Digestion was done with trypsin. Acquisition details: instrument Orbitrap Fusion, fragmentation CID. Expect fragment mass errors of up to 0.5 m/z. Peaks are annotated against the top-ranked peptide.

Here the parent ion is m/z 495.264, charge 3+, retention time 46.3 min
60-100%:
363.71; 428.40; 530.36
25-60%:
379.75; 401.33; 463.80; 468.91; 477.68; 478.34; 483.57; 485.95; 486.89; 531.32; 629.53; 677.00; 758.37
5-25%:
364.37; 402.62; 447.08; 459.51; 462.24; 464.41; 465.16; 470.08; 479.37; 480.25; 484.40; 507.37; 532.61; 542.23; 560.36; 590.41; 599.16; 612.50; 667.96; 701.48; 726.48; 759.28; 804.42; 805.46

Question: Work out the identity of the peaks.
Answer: 530.36: y4, 363.71: y6(2+), 428.40: y7(2+) or b7(2+), 758.37: b6, 477.68: b8(2+), 629.53: y5, 485.95: y8(2+), 379.75: b6(2+), 468.91: b8-18(2+), 401.33: y3, 677.00: y11(2+), 531.32: y4 isotope, 542.23: b9(2+), 759.28: b6 isotope, 726.48: y6

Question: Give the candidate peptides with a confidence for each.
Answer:
1) MERPDEPVEILR [99%]

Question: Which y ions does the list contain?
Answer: y3, y4, y5, y6, y8 and y11.

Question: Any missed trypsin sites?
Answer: The peptide contains none.

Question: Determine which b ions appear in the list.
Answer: b6, b8 and b9.

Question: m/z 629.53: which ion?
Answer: Peak at m/z 629.53, assigned y5: the last 5 residues (VEILR), charge 1+.